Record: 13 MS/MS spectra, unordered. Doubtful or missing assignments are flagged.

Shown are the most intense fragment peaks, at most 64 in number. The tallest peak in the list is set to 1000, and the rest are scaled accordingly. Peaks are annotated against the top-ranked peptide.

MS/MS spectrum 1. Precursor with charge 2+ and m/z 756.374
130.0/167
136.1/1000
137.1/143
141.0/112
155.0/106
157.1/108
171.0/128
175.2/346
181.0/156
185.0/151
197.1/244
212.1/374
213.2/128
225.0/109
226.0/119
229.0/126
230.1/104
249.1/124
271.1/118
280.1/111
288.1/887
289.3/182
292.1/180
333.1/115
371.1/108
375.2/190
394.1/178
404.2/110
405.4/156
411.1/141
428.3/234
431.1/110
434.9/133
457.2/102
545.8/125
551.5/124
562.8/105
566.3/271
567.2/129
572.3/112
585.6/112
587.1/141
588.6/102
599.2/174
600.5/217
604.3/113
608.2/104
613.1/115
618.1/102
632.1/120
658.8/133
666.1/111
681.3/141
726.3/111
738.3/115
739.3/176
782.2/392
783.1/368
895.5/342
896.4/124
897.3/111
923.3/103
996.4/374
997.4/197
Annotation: 175.2 y1+ +R; 288.1 y2+ +I; 566.3 y4+ +YD; 681.3 y5+ +D; 782.2 y6+ +T; 895.5 y7+ +L; 996.4 y8+ +T; 562.8 y9++ +Q; 225.0 b2+ +(-nh3)-QL; 157.1 y1-H2O+; 271.1 y2-NH3+; 371.1 b3-NH3+; 197.1 a2+; 136.1 Y immonium; 567.2 y4+ iso1; 896.4 y7+ iso1; 997.4 y8+ iso1
Candidate sequences:
1. (-nh3)-QLYQTLTDYDIR [firm]
Modified residues: ammonia loss on the N-terminus; Monoisotopic mass: 1510.7304 Da; Neutral mass: 1510.733 Da; Order taken from the database: Q1-L2, Y9-D10

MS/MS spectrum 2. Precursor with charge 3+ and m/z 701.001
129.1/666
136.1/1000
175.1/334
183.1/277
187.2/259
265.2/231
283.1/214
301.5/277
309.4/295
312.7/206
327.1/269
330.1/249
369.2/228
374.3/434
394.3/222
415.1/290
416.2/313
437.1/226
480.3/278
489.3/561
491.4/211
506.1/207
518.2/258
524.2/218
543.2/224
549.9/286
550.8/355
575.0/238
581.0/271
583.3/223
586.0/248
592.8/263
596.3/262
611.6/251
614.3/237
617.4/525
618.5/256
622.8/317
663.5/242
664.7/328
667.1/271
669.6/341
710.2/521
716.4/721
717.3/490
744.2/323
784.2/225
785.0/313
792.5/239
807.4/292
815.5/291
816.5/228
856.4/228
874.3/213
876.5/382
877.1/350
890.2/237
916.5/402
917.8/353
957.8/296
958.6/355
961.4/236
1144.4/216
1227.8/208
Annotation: 175.1 y1+ +R; 374.3 y3+ +QA; 489.3 y4+ +D; 617.4 y5+ +K; 309.4 y5++; 716.4 y6+ +V; 815.5 y7+ +V; 916.5 y8+ +T; 744.2 y12++; 877.1 y14++ +EH; 874.3 b7+; 592.8 b9++ +FY; 183.1 b2-H2O+; 330.1 b3-H2O+; 596.3 b5-H2O+; 856.4 b7-H2O+; 614.3 b5+ or y10++; 136.1 Y immonium; 618.5 y5+ iso1
Candidate sequences:
1. EAM(ox)EHPYFYTVVKDQAR as its M+1 isotope [firm]
Modified residues: oxidation on M3; Monoisotopic mass: 2098.9782 Da; Neutral mass: 2099.981 Da (M+1 peak); Order taken from the database: E1-M3, E4-H5, P6-Y7, F8-Y9, Q15-A16

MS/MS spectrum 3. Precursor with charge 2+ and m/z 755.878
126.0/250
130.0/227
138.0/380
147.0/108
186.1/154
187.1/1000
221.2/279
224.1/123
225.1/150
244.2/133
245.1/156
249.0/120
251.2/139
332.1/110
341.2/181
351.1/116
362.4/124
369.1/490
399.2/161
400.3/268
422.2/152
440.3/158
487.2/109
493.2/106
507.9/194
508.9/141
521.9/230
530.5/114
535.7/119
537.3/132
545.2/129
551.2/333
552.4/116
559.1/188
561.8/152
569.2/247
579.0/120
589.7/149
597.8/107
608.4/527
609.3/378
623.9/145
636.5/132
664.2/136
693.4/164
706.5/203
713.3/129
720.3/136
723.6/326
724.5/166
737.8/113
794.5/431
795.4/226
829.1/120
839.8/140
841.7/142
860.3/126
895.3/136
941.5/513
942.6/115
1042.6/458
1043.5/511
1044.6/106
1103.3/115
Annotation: 147.0 y1+ +K; 244.2 y2+ +P; 400.3 y3+ +R; 537.3 y4+ +H; 608.4 y5+ +A; 723.6 y6+ +D; 794.5 y7+ +A; 941.5 y8+ +F; 1042.6 y9+ +T; 521.9 y9++; 369.1 b4+; 569.2 b6+ +VT; 351.1 b4-H2O+; 551.2 b6-H2O+; 341.2 a4+; 440.3 a5+; 552.4 b6-H2O+ iso1; 724.5 y6+ iso1; 795.4 y7+ iso1; 942.6 y8+ iso1
Candidate sequences:
1. (-nh3)-QAGEVTFADAHRPK as its M+1 isotope [firm]
Modified residues: ammonia loss on the N-terminus; Monoisotopic mass: 1508.7372 Da; Neutral mass: 1509.741 Da (M+1 peak); Order taken from the database: Q1-E4

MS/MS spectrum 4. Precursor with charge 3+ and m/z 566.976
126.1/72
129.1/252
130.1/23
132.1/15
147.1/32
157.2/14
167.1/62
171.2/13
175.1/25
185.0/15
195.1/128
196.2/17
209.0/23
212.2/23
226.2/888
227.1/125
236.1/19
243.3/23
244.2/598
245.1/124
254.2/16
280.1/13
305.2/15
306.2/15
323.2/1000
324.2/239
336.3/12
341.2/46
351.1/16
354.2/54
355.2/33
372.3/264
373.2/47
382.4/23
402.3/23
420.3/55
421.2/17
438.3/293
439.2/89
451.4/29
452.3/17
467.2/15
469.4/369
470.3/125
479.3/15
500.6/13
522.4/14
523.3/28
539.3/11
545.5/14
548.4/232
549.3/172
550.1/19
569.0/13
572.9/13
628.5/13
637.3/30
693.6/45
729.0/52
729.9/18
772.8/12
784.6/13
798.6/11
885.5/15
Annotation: nothing assigned
Candidate sequences: not identified
Neutral mass: 1697.906 Da

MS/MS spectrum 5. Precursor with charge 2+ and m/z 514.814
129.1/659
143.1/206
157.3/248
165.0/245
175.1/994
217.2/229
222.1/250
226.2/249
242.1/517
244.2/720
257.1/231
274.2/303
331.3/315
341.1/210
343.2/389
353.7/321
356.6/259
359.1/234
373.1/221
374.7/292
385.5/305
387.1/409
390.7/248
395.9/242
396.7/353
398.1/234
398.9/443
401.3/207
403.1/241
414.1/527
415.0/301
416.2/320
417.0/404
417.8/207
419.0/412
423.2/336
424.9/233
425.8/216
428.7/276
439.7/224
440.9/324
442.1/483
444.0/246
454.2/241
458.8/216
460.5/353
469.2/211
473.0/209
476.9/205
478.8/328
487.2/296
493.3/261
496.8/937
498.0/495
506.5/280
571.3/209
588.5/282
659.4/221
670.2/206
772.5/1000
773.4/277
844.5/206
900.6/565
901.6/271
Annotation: nothing assigned
Candidate sequences: not identified
Neutral mass: 1027.613 Da

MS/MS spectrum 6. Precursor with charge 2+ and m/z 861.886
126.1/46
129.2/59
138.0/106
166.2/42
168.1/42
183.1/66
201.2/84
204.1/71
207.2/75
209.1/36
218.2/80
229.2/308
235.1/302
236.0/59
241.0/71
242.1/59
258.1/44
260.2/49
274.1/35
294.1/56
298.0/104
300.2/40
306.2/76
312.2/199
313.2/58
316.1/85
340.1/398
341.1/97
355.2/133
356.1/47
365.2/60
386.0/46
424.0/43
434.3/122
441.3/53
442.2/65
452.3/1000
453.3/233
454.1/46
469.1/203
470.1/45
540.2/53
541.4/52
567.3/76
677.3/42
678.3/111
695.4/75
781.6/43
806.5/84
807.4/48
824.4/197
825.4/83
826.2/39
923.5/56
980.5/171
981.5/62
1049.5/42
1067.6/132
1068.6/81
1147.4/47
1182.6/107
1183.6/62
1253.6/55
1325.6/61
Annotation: 218.2 y2+ +AK; 355.2 y3+ +H; 452.3 y4+ +P; 567.3 y5+ +D; 695.4 y6+ +Q; 824.4 y7+ +E; 923.5 y8+ +V; 980.5 y9+ +G; 1067.6 y10+ +S; 1182.6 y11+ +D; 1253.6 y12+ +A; 241.0 b2+ +(pyro)-QE; 340.1 b3+ +V; 469.1 b4+ +E; 540.2 b5+ +A; 129.2 y1-H2O+; 201.2 y2-NH3+; 434.3 y4-H2O+; 678.3 y6-NH3+; 1049.5 y10-H2O+; 312.2 a3+; 441.3 a4+; 356.1 y3+ iso1; 453.3 y4+ iso1; 470.1 b4+ iso1; 825.4 y7+ iso1; 981.5 y9+ iso1; 1068.6 y10+ iso1; 1183.6 y11+ iso1
Candidate sequences:
1. (pyro)-QEVEADSGVEQDPHAK as its M+1 isotope [firm]
Modified residues: cyclisation to pyroglutamate on the N-terminus; Monoisotopic mass: 1720.7540 Da; Neutral mass: 1721.757 Da (M+1 peak); Order taken from the database: Q1-E2, A15-K16

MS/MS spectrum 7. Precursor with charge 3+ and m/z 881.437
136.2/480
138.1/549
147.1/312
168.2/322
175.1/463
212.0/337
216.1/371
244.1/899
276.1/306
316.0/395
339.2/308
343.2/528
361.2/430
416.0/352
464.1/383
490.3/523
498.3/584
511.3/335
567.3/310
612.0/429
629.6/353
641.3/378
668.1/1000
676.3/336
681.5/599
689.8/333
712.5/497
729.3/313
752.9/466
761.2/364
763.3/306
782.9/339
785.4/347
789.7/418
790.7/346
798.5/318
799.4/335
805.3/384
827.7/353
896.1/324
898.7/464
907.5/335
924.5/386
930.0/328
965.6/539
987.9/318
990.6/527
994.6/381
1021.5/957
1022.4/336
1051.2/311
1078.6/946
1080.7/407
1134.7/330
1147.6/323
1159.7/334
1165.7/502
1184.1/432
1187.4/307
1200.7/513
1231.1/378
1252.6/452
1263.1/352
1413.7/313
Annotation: 175.1 y1+ +R; 498.3 y3+ +WH; 924.5 y8+; 1021.5 y9+ +P; 1078.6 y10+ +G; 1252.6 y12+ +SS; 798.5 y15++ +QSQ; 276.1 b2+ +M(ox)K; 490.3 b4+ +DV; 1165.7 b22++ or y11+; 1022.4 y9+ iso1
Candidate sequences:
1. M(ox)KDVPAFLQQSQSSGPGQAAVWHR as its M+1 isotope [good]
Modified residues: oxidation on M1; Monoisotopic mass: 2640.2867 Da; Neutral mass: 2641.289 Da (M+1 peak); Order taken from the database: M1-K2, D3-V4, P5-Q9, Q10-Q12, G17-V21, W22-H23

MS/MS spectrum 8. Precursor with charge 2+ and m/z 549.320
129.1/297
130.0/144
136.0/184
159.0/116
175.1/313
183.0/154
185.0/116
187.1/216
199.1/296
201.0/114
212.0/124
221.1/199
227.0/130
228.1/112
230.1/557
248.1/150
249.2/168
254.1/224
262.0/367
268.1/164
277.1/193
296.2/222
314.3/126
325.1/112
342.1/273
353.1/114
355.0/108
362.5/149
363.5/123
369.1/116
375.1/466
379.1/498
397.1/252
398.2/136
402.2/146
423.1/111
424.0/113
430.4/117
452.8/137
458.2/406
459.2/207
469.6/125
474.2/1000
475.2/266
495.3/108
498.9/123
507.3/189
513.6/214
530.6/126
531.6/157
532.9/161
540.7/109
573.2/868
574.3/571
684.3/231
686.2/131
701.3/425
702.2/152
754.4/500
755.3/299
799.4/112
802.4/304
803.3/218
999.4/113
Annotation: 175.1 y1+ +R; 262.0 y2+ +S; 375.1 y3+ +I; 474.2 y4+ +V; 573.2 y5+ +V; 701.3 y6+ +Q; 802.4 y7+ +T; 458.2 y8++ +I; 183.0 b2+ +(-nh3)-QA; 296.2 b3+ +I; 397.1 b4+ +T; 684.3 y6-NH3+; 379.1 b4-H2O+; 268.1 a3+; 369.1 a4+; 475.2 y4+ iso1; 702.2 y6+ iso1
Candidate sequences:
1. (-nh3)-QAITQVVISR [firm]
Modified residues: ammonia loss on the N-terminus; Monoisotopic mass: 1096.6241 Da; Neutral mass: 1096.625 Da; Order taken from the database: Q1-A2

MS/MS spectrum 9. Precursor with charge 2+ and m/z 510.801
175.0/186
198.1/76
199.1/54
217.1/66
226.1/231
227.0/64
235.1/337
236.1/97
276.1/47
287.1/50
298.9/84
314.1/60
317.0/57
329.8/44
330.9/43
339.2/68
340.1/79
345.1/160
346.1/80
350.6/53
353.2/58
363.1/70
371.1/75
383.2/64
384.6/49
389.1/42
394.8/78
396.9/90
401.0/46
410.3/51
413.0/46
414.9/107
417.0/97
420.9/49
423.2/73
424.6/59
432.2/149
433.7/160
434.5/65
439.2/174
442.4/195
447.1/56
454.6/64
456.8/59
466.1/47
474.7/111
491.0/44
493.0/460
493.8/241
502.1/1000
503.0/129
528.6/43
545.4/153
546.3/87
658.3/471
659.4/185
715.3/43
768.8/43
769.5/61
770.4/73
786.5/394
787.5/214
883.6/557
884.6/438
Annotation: nothing assigned
Candidate sequences: no reliable match
Neutral mass: 1019.587 Da

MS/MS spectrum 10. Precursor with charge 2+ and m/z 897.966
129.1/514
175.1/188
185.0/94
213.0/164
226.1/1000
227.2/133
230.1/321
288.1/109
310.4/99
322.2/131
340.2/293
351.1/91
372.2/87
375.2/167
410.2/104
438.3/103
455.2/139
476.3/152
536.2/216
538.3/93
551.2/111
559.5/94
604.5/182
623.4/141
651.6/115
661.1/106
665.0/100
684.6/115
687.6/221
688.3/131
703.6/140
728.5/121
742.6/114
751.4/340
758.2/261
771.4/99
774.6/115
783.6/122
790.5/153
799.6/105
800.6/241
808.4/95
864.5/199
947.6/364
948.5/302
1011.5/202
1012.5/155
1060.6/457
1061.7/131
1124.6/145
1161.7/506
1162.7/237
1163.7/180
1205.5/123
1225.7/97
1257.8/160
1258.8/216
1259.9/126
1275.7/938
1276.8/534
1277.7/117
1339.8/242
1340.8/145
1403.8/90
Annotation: 175.1 y1+ +R; 288.1 y2+ +L; 375.2 y3+ +S; 476.3 y4+ +T; 623.4 y5+ +M(ox); 751.4 y6+ +Q; 864.5 y7+ +L; 1011.5 y8+ +F; 1124.6 y9+ +L; 1225.7 y10+ +T; 1339.8 y11+ +N; 230.1 b2+ +DN; 455.2 b4+ +PK; 213.0 b2-NH3+; 438.3 b4-NH3+; 1012.5 y8+ iso1; 1340.8 y11+ iso1
Candidate sequences:
1. DNPKNTLFLQM(ox)TSLR as its M+1 isotope [firm]
Modified residues: oxidation on M11; Monoisotopic mass: 1792.9142 Da; Neutral mass: 1793.917 Da (M+1 peak); Order taken from the database: D1-N2, P3-K4

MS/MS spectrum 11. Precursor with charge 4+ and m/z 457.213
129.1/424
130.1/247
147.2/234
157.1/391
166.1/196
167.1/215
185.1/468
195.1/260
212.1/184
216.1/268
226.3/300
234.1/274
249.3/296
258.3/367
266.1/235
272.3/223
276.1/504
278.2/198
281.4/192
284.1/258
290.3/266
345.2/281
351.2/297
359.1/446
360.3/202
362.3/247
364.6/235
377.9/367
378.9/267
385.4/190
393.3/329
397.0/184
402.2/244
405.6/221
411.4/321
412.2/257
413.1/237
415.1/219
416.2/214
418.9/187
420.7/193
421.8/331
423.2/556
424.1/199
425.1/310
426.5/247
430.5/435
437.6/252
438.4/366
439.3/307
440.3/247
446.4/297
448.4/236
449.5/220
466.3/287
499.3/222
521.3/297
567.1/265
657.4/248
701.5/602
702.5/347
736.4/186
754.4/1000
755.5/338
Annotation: 147.2 y1+ +K; 234.1 y2+ +S; 362.3 y3+ +Q; 499.3 y4+ +H; 657.4 y6+ +TG; 754.4 y7+ +P; 377.9 y7++; 446.4 y8++ +H; 567.1 y11++ +AGL; 276.1 b2+ +M(ox)Q; 423.2 b3+ +M(ox); 129.1 y1-H2O+; 216.1 y2-H2O+; 345.2 y3-NH3+; 736.4 y7-H2O+; 424.1 b3+ iso1; 755.5 y7+ iso1
Candidate sequences:
1. M(ox)QM(ox)PSSAGLHPTGHQSK [firm]
Modified residues: oxidation on M1 and oxidation on M3; Monoisotopic mass: 1824.8247 Da; Neutral mass: 1824.823 Da; Order taken from the database: M1-Q2, P4-S6, A7-L9, T12-G13

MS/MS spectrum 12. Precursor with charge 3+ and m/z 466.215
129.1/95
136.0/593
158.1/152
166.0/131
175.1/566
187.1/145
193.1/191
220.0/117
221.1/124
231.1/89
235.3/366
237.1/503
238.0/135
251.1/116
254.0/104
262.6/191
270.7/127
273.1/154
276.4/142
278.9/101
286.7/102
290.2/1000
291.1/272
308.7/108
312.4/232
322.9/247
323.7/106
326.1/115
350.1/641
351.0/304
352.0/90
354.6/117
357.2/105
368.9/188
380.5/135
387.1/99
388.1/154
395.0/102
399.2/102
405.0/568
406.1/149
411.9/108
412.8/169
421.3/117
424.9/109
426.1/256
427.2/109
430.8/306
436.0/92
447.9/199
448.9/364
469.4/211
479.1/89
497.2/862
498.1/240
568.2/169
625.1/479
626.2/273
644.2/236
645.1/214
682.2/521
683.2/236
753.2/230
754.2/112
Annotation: 175.1 y1+ +R; 290.2 y2+ +D; 405.0 y3+ +D; 568.2 y4+ +Y; 625.1 y5+ +G; 682.2 y6+ +G; 753.2 y7+ +A; 237.1 b2+ +VH; 350.1 b3+ +L; 497.2 b4+ +F; 644.2 b5+ +M(ox); 273.1 y2-NH3+; 388.1 y3-NH3+; 387.1 y3-H2O+ or b7++; 136.0 Y immonium; 406.1 y3+ iso1; 498.1 b4+ iso1; 683.2 y6+ iso1; 754.2 y7+ iso1
Candidate sequences:
1. VHLFM(ox)AGGYDDR [firm]
Modified residues: oxidation on M5; Monoisotopic mass: 1395.6241 Da; Neutral mass: 1395.623 Da; Order taken from the database: V1-H2

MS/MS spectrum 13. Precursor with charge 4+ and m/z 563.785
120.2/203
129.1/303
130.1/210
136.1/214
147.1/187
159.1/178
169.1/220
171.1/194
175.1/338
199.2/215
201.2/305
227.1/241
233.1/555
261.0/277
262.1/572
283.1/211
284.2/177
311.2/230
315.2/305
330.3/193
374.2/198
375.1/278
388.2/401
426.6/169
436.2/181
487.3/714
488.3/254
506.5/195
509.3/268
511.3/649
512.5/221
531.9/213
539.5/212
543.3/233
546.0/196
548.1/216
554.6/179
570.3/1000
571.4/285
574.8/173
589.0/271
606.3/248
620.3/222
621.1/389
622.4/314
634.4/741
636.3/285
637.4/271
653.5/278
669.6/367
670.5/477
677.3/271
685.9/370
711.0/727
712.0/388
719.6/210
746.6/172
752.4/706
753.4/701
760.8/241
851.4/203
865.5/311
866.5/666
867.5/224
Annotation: 175.1 y1+ +R; 388.2 y3+ +NV; 487.3 y4+ +V; 634.4 y5+ +M(ox); 311.2 b2+ +FY; 851.4 b6+; 589.0 b9++ +PEV; 436.2 b10+++ +E; 711.0 b11++ +D; 760.8 b12++ +V; 283.1 a2+; 136.1 Y immonium; 488.3 y4+ iso1
Candidate sequences:
1. FYQHKFPEVEDVVM(ox)VNVR [firm]
Modified residues: oxidation on M14; Monoisotopic mass: 2251.1096 Da; Neutral mass: 2251.111 Da; Order taken from the database: F1-Y2, Q3-F6, P7-V9, N16-V17

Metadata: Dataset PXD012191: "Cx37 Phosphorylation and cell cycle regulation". The material is from Mus musculus. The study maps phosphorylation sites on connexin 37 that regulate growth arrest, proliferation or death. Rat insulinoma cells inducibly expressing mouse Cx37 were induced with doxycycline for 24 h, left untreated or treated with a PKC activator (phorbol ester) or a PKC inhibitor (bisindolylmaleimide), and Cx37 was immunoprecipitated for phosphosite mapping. Acquired on Orbitrap Fusion Lumos. Fragment masses are of low resolution, good to about 0.5 m/z.